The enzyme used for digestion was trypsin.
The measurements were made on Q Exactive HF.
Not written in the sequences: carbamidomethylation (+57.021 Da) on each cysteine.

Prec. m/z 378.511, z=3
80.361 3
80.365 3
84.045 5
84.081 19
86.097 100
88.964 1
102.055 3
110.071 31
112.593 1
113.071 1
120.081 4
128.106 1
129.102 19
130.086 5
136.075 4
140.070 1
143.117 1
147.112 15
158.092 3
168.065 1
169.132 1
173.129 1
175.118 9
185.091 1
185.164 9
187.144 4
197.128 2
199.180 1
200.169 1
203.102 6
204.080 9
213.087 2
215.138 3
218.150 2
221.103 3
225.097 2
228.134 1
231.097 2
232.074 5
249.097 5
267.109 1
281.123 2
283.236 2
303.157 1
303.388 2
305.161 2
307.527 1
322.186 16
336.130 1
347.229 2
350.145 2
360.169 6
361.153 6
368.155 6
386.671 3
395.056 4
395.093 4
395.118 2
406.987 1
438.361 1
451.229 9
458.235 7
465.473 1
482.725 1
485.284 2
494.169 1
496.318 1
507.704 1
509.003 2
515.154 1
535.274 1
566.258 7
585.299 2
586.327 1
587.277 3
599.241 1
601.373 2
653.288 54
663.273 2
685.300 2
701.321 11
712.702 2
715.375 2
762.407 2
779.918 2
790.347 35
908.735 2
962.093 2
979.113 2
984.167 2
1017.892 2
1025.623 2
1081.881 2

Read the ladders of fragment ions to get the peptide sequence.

Given a precursor m/z of 378.511 and a charge of 3+, the neutral mass equals 1132.511 Da.

Reading the y ions from the C-terminus, with water plus a proton (19.018) as the start:
y1 175.118: +156.100 = R
y2 322.186: +147.068 = F
y3 451.229: +129.043 = E
y4 566.258: +115.029 = D
y5 653.288: +87.030 = S
y6 790.347: +137.059 = H
From the last y ion up to MH+: 343.17 = a stretch that the mass alone does not identify

These singly charged ions give only part of the sequence: [343.17 Da]HSDEFR.

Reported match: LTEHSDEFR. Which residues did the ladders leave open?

343.17 = LTE (calculated 343.174)
Peptide mass: 1132.515 Da (calculated).

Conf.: 99%
Matched peaks:
y1	175.118
y2	322.186
y3	451.229
y4	566.258
y5	653.288
y6	790.347
b2	215.138
y1-NH3	158.092
y2-NH3	305.161
y6-H2O^2	386.671
b2-H2O	197.128
a2	187.144
TE-CO internal	203.102
TE-H2O internal	213.087
HS internal	225.097
TE internal	231.097
EH-H2O internal	249.097
EH internal	267.109
TEH-H2O internal	350.145
TEH internal	368.155
Imm-E-H2O	84.045
Imm-L/I	86.097
Imm-E	102.055
Imm-H	110.071
Imm-F	120.081